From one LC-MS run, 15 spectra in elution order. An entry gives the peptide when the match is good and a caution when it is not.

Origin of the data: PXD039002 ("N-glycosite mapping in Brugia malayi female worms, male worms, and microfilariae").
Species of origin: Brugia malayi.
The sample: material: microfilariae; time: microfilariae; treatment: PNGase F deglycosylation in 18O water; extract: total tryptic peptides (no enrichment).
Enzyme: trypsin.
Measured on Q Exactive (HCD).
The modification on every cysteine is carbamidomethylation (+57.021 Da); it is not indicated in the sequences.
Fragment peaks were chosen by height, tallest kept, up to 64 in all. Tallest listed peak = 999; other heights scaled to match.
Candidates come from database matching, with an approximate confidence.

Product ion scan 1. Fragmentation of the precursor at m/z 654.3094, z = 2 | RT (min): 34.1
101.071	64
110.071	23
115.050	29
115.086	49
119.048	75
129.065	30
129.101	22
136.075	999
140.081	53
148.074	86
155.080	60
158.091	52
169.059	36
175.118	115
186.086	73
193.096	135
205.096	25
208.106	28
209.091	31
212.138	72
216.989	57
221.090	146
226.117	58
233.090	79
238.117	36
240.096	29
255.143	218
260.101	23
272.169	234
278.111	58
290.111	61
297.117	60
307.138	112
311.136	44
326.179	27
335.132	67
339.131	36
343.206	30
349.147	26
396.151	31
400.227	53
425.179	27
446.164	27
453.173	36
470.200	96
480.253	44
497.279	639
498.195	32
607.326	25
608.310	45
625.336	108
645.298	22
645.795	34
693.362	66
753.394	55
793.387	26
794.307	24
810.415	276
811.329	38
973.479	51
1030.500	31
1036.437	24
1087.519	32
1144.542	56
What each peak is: y1 +R (175.118); y2 +P (272.169); y3 +A (343.206); y4 +G (400.227); y5 +P (497.279); y6 +Q (625.336); y7 +Q (753.394); y8 +G (810.415); y9 +Y (973.479); y10 +G (1030.500); y11 +G (1087.519); y12 +G (1144.542); b2 +YG (221.090); b3 +G (278.111); b4 +G (335.132); b5 +Y (498.195); b8 +GQQ (811.329); b11 +PGA (1036.437); y1-17 (158.091); y2-17 (255.143); y3-17 (326.179); y5-17 (480.253); y6-17 (608.310); y8-17 (793.387); b3-18 (260.101); b8-17 (794.307); a2 (193.096); a4 (307.138); a5 (470.200); precursor-18(2+) (645.298); precursor-17(2+) (645.795); internal GG (115.050); internal GA (129.065); internal PG (155.080); internal GQ (186.086); internal QP (226.117); internal YGQ (349.147); imm(Q) (101.071); imm(Y) (136.075)
Best hit: YGGGYGQQPGAPR
How sure: 99%

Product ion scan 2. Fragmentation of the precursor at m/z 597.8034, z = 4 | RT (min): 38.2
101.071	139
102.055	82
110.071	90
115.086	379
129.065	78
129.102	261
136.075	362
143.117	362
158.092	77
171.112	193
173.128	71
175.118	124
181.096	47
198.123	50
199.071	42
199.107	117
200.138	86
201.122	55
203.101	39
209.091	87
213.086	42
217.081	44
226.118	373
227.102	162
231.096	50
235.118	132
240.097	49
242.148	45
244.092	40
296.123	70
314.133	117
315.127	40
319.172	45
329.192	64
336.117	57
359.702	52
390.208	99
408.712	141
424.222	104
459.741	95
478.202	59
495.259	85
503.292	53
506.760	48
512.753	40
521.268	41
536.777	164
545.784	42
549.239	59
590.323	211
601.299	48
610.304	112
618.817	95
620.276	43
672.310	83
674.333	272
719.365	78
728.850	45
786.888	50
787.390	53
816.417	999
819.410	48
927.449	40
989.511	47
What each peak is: y1 +R (175.118); y3 +SG (319.172); y4 +A (390.208); y5 +L (503.292); y6 +S (590.323); y7 +E (719.365); y8 +P (816.417); y8(2+) (408.712); y10(2+) +PQ (521.268); b2 +AV (171.112); b3 +A (242.148); b7(2+) (359.702); b8(2+) +E (424.222); b9(2+) +A (459.741); b10 +A (989.511); b10(2+) (495.259); b11(2+) +T (545.784); b12(2+) +E (610.304); b13(2+) +Q (674.333); b15(2+) +PQ (786.888); y1-17 (158.092); y9-17 (927.449); y10-17(2+) (512.753); b11-18(2+) (536.777); b12-18(2+) (601.299); a2 (143.117); internal SL-28 (173.128); internal QP-28 (198.123); internal ES-18 (199.071); internal PE-28 (199.107); internal AK (200.138); internal SL (201.122); internal TE-28 (203.101); internal PE-18 (209.091); internal TE-18 (213.086); internal ES (217.081); internal QP (226.118); internal PE (227.102); internal TE (231.096); internal PH (235.118); internal NE (244.092); internal PES-18 (296.123); internal PES (314.133); internal NEA (315.127); internal PHNE (478.202); internal PHNEA (549.239); internal PHNEAA (620.276); imm(Q) (101.071); imm(E) (102.055); imm(H) (110.071); b15(2+)+i (787.390)
Best hit: AVAKPHNEAATEQPQPESLASGR
How sure: 99%

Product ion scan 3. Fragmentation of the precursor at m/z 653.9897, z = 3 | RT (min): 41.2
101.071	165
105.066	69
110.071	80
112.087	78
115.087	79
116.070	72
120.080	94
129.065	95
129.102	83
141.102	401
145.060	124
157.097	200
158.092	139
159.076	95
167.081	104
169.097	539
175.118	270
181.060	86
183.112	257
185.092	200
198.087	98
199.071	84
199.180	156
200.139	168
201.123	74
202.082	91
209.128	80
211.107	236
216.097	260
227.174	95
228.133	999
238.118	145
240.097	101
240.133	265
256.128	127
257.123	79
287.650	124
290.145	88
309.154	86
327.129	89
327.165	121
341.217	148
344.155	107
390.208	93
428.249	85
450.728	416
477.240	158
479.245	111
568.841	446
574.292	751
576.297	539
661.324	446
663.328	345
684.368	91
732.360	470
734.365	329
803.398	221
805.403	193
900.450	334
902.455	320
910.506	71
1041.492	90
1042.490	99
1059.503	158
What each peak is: y1 +R (175.118); y4 +AGS (390.208); y5 +S (477.240); y6 +P (574.292); y6(2+) (287.650); y7 +S (661.324); y8 +A (732.360); y9 +A (803.398); y10 +P (900.450); y10(2+) (450.728); b2 +LN (228.133); b3 +I (341.217); b4 +S (428.249); b6 +QQ (684.368); b11 (1059.503); y1-17 (158.092); b2-17 (211.107); b11-18 (1041.492); a2 (200.139); internal AG (129.065); internal PA-28 (141.102); internal SG (145.060); internal SP-28 (157.097); internal AS (159.076); internal SP-18 (167.081); internal PA (169.097); internal IS-18 (183.112); internal SP (185.092); internal SQ-18 (198.087); internal IS (201.123); internal SGG (202.082); internal SQ (216.097); internal SPA-18 (238.118); internal PAA (240.133); internal SPA (256.128); internal QQ (257.123); internal SPAA (327.165); internal SQQ (344.155); imm(Q) (101.071); imm(R-17) (112.087); b11-18+i (1042.490)
Best hit: LNISQQSSGGSPAASPSAGSR with an M+1 precursor
How sure: 99%

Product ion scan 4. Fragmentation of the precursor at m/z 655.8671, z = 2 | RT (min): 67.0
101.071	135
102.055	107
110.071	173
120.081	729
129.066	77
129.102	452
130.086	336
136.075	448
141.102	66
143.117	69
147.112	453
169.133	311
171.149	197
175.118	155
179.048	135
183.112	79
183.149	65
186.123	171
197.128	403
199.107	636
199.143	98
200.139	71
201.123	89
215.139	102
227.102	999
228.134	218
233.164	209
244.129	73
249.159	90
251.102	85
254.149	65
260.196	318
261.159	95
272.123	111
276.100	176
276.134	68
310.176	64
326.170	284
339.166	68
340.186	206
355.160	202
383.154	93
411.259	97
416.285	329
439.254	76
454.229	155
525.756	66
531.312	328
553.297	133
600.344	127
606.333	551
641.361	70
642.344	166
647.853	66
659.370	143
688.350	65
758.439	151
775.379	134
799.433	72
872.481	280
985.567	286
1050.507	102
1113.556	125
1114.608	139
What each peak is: y1 +K (147.112); y2 +L (260.196); y4 +GV (416.285); y5 +N[Deamidated] (531.312); y6 +Q (659.370); y7 +V (758.439); y8 +N (872.481); y9 +I (985.567); y10 +E (1114.608); y11(2+) +P (606.333); b2 +VP (197.128); b3 +E (326.170); b4 +I (439.254); b5 +N (553.297); y1-18 (129.102); y1-17 (130.086); y6-17 (642.344); a2 (169.133); a4 (411.259); internal N[Deamidated]GV (272.123); internal PEI (340.186); internal PEIN (454.229); imm(Q) (101.071); imm(E) (102.055)
Best hit: VPEINVQN[Deamidated]GVLK
How sure: 50%
Other candidates: VPELNVQN[Deamidated]GVLK (confidence 50%)

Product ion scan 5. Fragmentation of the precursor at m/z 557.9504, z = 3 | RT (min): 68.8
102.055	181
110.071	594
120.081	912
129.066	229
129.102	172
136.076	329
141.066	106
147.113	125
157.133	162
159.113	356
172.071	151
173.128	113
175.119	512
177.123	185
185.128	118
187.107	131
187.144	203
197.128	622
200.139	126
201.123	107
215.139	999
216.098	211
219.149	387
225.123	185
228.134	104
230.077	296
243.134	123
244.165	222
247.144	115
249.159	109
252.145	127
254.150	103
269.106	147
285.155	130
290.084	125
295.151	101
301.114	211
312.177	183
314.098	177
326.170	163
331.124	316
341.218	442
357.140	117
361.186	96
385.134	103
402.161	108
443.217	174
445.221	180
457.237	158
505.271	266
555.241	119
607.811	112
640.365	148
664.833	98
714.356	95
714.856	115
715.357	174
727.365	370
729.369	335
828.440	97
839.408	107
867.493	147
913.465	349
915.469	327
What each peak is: y1 +R (175.119); y2 +H (312.177); y3 +M (443.217); y6 +GNI (727.365); y8 +SV (913.465); y8(2+) (457.237); y13(2+) (714.356); b2 +EL (243.134); y2-17 (295.151); y9-17(2+) (505.271); b2-18 (225.123); b3-18 (326.170); b5-18 (555.241); a1 (102.055); a2 (215.139); internal GNI (285.155); internal NDA (301.114); internal TND (331.124); internal TNDA (402.161); imm(H) (110.071); y13(2+)+i (714.856); y13(2+)+2i (715.357)
Best hit: ELTNDAISVGNIMHR with an M+2 precursor
How sure: 90%

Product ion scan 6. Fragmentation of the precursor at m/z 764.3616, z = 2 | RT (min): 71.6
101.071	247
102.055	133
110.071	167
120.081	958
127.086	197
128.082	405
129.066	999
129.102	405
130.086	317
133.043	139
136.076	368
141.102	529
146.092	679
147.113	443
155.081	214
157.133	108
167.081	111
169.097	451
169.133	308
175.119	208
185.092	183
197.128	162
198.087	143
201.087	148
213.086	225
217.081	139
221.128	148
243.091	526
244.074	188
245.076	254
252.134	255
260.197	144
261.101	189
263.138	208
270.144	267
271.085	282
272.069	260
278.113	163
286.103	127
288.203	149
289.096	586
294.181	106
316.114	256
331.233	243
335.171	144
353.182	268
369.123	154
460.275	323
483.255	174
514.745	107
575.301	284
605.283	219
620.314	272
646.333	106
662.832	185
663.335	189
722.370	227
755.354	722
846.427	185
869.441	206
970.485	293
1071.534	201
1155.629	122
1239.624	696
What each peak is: y1 +K (147.113); y2 +I (260.197); y3 +A (331.233); y4 +E (460.275); y5 +N[Deamidated] (575.301); y6 +F (722.370); y7 +F (869.441); y8 +T (970.485); y9 +T (1071.534); y11 +PA (1239.624); y11(2+) (620.314); b2 +QC (289.096); y1-18 (129.102); y1-17 (130.086); b2-18 (271.085); b2-17 (272.069); b3-17 (369.123); a1 (101.071); a2 (261.101); precursor-18(2+) (755.354); internal PA-28 (141.102); internal PA (169.097); internal EA (201.087); internal N[Deamidated]E-28 (217.081); internal N[Deamidated]E (245.076); internal PAT-18 (252.134); internal PAT (270.144); internal N[Deamidated]EA (316.114); imm(E) (102.055); imm(F) (120.081); imm(C(cam)) (133.043)
Best hit: QCPATTFFN[Deamidated]EAIK
How sure: 99%

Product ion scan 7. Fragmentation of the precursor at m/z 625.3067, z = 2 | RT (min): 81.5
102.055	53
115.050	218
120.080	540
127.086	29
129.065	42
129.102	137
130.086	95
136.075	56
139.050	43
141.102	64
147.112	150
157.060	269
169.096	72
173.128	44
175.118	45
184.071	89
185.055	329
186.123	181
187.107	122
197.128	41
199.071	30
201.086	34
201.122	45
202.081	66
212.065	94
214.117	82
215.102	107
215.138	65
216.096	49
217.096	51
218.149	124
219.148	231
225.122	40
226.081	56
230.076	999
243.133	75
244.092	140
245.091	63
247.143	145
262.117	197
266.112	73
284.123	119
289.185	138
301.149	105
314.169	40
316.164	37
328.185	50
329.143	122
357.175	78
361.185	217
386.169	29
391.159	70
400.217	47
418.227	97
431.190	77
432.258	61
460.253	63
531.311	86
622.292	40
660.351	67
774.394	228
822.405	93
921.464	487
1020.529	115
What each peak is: y1 +K (147.112); y2 +A (218.149); y3 +A (289.185); y4 +E (418.227); y5 +L (531.311); y6 +E (660.351); y7 +N (774.394); y8 +F (921.464); y9 +V (1020.529); b2 +NN[Deamidated] (230.076); b3 +V (329.143); y1-18 (129.102); y1-17 (130.086); y2-17 (201.122); y4-18 (400.217); b2-18 (212.065); a2 (202.081); a3 (301.149); internal N[Deamidated]V-28 (187.107); internal EA (201.086); internal N[Deamidated]V (215.102); internal EL-28 (215.138); internal NE-28 (216.096); internal VF-28 (219.148); internal EL-18 (225.122); internal NE-18 (226.081); internal EL (243.133); internal NE (244.092); internal VF (247.143); internal FN (262.117); internal LEA (314.169); internal NEL (357.175); internal VFN (361.185); internal FNE (391.159); imm(E) (102.055); imm(F) (120.080)
Best hit: NN[Deamidated]VFNELEAAK
How sure: 50%
Other candidates: N[Deamidated]NVFNELEAAK (confidence 45%)

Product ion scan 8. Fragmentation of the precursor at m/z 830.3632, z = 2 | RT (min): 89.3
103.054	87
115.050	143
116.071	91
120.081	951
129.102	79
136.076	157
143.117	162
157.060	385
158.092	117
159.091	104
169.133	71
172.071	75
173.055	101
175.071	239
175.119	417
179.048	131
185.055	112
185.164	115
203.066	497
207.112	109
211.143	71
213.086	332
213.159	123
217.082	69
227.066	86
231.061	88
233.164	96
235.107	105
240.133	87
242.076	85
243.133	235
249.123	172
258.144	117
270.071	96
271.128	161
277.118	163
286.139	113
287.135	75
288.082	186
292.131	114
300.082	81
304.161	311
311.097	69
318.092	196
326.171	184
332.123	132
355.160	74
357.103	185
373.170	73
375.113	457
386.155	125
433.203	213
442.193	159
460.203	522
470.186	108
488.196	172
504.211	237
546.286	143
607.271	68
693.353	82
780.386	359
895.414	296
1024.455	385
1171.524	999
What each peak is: y1 +R (175.119); y2 +E (304.161); y3 +E (433.203); y4 +I (546.286); y5 +F (693.353); y6 +S (780.386); y7 +D (895.414); y8 +E (1024.455); y9 +F (1171.524); b2 +SD (203.066); b3 +D (318.092); b4 +G (375.113); b5 +I (488.196); y1-17 (158.092); y2-17 (287.135); b2-18 (185.055); b3-18 (300.082); b4-18 (357.103); b5-18 (470.186); a2 (175.071); a5 (460.203); internal DG (173.055); internal SF-28 (207.112); internal DD (231.061); internal SF (235.107); internal IE (243.133); internal FE-28 (249.123); internal FE (277.118); internal DGI (286.139); internal DDG (288.082); imm(F) (120.081)
Best hit: SDDGIFEDSFIEER with an M+1 precursor
How sure: 99%

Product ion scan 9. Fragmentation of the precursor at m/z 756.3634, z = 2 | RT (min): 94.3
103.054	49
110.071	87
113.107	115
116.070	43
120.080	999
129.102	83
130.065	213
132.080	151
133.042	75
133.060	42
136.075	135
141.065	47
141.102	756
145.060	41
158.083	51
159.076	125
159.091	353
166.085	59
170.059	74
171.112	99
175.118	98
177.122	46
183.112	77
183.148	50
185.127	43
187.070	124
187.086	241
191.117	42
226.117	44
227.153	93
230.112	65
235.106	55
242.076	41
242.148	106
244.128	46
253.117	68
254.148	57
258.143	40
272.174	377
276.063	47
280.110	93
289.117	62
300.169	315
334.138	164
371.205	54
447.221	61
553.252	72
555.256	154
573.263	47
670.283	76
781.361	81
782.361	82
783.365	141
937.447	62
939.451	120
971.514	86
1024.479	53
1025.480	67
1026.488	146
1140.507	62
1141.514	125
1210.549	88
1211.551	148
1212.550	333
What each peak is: y1 +R (175.118); y4 +CFA (553.252); y6 +LD (781.361); y8 +GV (937.447); y9 +S (1024.479); y11 +AD (1210.549); b2 +LW (300.169); b3 +A (371.205); b5 +DS (573.263); b5-18 (555.256); b9-18 (939.451); a2 (272.174); internal SGV-18 (226.117); internal SGV (244.128); imm(F) (120.080); imm(C(cam)) (133.042); imm(W) (159.091); y6+i (782.361); y6+2i (783.365); y9+i (1025.480); y9+2i (1026.488); y11+i (1211.551); y11+2i (1212.550)
Best hit: LWADSGVLDCFAR with an M+2 precursor
How sure: 99%

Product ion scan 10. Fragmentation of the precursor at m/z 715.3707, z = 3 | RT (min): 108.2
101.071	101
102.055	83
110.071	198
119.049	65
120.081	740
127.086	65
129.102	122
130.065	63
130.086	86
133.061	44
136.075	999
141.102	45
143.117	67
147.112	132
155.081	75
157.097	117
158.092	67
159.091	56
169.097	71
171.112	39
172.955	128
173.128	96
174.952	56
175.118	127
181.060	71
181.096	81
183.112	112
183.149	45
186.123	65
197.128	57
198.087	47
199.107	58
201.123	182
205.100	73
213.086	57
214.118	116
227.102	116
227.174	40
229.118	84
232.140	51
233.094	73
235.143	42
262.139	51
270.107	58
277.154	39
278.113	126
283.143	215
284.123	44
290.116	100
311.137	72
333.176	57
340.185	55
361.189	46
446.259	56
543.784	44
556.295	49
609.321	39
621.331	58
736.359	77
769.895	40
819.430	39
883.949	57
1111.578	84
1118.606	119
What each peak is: y1 +K (147.112); y9 (1111.578); y9(2+) (556.295); y13(2+) (769.895); y14(2+) +V (819.430); y15(2+) +E (883.949); b3 +GGY (278.113); y1-18 (129.102); y1-17 (130.086); imm(Q) (101.071); imm(E) (102.055); imm(H) (110.071); imm(F) (120.081); imm(Y) (136.075)
Best hit: GGYVEVVNVDPEVFNHLQK with an M+1 precursor
How sure: 65%

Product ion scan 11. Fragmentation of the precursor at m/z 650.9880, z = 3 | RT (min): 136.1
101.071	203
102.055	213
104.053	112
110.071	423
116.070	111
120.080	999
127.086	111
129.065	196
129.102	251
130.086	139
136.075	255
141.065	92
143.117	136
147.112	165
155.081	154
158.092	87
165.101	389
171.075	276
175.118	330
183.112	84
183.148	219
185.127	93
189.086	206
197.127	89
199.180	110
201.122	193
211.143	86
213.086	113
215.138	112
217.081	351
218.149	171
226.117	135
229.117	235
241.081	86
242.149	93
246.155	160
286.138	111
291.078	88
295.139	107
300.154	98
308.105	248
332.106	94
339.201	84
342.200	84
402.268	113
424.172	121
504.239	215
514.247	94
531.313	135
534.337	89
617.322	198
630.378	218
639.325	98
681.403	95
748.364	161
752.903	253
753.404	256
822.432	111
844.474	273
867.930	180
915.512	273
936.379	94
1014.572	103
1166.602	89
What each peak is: y1 +K (147.112); y2 +A (218.149); y4 +AL (402.268); y5 +E (531.313); y6 +V (630.378); y8 +DV (844.474); y9 +A (915.512); y10 +V (1014.572); b2 +FC (308.105); b10 (936.379); y1-18 (129.102); y1-17 (130.086); y2-17 (201.122); internal PGA (226.117); internal AVA (242.149); internal VAD (286.138); internal VEA (300.154); imm(E) (102.055); imm(F) (120.080)
Best hit: FCPGASSASAVADVVEALAK with an M+1 precursor
How sure: 90%

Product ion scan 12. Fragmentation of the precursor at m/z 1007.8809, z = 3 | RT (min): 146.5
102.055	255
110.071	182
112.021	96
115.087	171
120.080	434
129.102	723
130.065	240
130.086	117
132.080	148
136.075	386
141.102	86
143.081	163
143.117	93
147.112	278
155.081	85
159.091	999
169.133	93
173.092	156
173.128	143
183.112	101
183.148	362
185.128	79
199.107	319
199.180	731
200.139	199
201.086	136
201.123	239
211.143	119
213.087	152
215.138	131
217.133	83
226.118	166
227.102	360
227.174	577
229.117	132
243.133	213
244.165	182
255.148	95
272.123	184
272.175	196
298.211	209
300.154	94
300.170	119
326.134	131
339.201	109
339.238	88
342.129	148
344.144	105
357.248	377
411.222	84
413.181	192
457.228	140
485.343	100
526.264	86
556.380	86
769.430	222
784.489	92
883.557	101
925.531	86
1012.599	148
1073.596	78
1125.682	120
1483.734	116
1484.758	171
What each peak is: y1 +K (147.112); y3 +PI (357.248); y4 +K (485.343); y5 +A (556.380); y7 +DI (784.489); y8 +V (883.557); y9 +E (1012.599); y10 +L (1125.682); y13(2+) +PEW (769.430); b2 +LL (227.174); b3 +A (298.211); b9 (925.531); y1-18 (129.102); y1-17 (130.086); y3-18 (339.238); a2 (199.180); internal AAE (272.123); internal DIA (300.154); internal EVD-18 (326.134); internal DPE (342.129); internal EVD (344.144); internal PEW (413.181); internal LEVD (457.228); internal PEWL (526.264); imm(E) (102.055); imm(W) (159.091)
Best hit: LLAAEADKLENSIDPEWLEVDIAKPIK with an M+1 precursor
How sure: 90%

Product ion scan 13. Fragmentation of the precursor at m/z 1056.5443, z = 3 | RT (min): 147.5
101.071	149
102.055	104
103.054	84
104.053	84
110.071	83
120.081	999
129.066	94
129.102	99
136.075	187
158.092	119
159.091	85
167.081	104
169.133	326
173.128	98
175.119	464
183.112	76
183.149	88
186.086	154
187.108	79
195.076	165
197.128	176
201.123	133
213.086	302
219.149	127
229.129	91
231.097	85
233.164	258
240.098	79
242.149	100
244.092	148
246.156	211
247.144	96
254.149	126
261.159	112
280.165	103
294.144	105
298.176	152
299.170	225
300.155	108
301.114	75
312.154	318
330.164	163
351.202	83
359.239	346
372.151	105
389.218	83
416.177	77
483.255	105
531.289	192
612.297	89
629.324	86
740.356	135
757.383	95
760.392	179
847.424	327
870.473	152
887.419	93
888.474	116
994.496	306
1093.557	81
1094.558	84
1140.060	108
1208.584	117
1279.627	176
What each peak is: y1 +R (175.119); y2 +A (246.156); y3 +I (359.239); y5 +GD (531.289); y7 +TQ (760.392); y8 +S (847.424); y9 +F (994.496); y10 +V (1093.557); y11 +D (1208.584); y12 +A (1279.627); y21(2+) (1140.060); b2 +ET (231.097); b3 +V (330.164); b8 (888.474); y1-17 (158.092); y2-17 (229.129); b2-18 (213.086); b3-18 (312.154); b7-18 (757.383); b8-18 (870.473); a1 (102.055); internal PV-28 (169.133); internal TV-28 (173.128); internal TV-18 (183.112); internal QG (186.086); internal PV (197.128); internal TV (201.123); internal VF-28 (219.149); internal FI-28 (233.164); internal IQ (242.149); internal NE (244.092); internal VF (247.144); internal FI (261.159); internal PVT-18 (280.165); internal PVT (298.176); internal IQG (299.170); internal IAD (300.155); internal QGD (301.114); internal NEQ (372.151); internal FIQ (389.218); internal TANE (416.177); internal PVTAN (483.255); internal PVTANE (612.297); imm(Q) (101.071); imm(F) (120.081); y10+i (1094.558)
Best hit: ETVFIQGIPVTANEQFIADVFSTQGDIAR with an M+1 precursor
How sure: 90%

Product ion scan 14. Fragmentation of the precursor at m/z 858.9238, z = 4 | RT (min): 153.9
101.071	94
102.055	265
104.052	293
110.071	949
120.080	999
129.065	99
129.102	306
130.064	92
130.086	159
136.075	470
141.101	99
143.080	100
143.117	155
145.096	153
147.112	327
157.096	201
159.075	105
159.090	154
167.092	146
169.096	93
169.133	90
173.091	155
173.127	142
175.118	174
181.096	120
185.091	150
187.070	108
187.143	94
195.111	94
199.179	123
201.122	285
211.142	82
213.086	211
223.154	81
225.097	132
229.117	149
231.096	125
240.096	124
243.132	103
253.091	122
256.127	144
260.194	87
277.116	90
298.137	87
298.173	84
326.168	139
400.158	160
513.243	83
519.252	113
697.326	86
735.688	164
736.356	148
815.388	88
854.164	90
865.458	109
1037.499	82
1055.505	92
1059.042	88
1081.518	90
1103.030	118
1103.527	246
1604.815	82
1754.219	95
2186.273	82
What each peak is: y1 +K (147.112); y2 +L (260.194); y7 (865.458); y19(2+) (1059.042); b2 +SP (185.091); b3 +L (298.173); b6 +FDH (697.326); b10 (1055.505); y1-18 (129.102); y1-17 (130.086); b10-18 (1037.499); b10-18(2+) (519.252); b21-18(2+) (1103.030); a2 (157.096); precursor-18(4+) (854.164); internal FDH (400.158); internal LFDH (513.243); imm(Q) (101.071); imm(E) (102.055); imm(M) (104.052); imm(H) (110.071); imm(F) (120.080); b21-18(2+)+i (1103.527)
Best hit: SPLFDHISASMEGIETIHSLGQTDDFIETLK with an M+1 precursor
How sure: 90%

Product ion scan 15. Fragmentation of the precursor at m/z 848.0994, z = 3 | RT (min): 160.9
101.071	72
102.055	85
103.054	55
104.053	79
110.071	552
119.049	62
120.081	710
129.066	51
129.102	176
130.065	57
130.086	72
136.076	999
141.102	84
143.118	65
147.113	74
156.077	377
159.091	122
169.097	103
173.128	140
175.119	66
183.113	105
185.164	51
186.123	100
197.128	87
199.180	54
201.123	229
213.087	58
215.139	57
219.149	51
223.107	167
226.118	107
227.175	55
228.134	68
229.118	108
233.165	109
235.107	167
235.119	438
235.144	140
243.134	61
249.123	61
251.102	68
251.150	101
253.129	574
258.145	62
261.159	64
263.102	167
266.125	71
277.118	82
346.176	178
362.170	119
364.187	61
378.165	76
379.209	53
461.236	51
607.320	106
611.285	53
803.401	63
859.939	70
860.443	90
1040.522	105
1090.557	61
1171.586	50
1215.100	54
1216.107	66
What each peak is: y1 +H (156.077); y2 +P (253.129); y13(2+) (803.401); y14(2+) +L (859.939); y17(2+) +DFV (1040.522); y19(2+) +YV (1171.586); y20(2+) +S (1215.100); b2 +IS (201.123); b3 +Y (364.187); y2-18 (235.119); b2-18 (183.113); b3-18 (346.176); a2 (173.128); internal IL-28 (199.180); internal DP (213.087); internal EL-28 (215.139); internal SY-28 (223.107); internal IL (227.175); internal LD (229.118); internal LF-28 (233.165); internal DF-28 (235.107); internal EL (243.134); internal FE-28 (249.123); internal SY (251.102); internal IH (251.150); internal LF (261.159); internal DF (263.102); internal HQ (266.125); internal FE (277.118); internal VDF (362.170); internal YVD (378.165); internal IHQ (379.209); internal VDFV (461.236); imm(Q) (101.071); imm(E) (102.055); imm(H) (110.071); imm(F) (120.081); imm(Y) (136.076); y14(2+)+i (860.443)
Best hit: ISYVDFVLFEELDIHQILDPH
How sure: 90%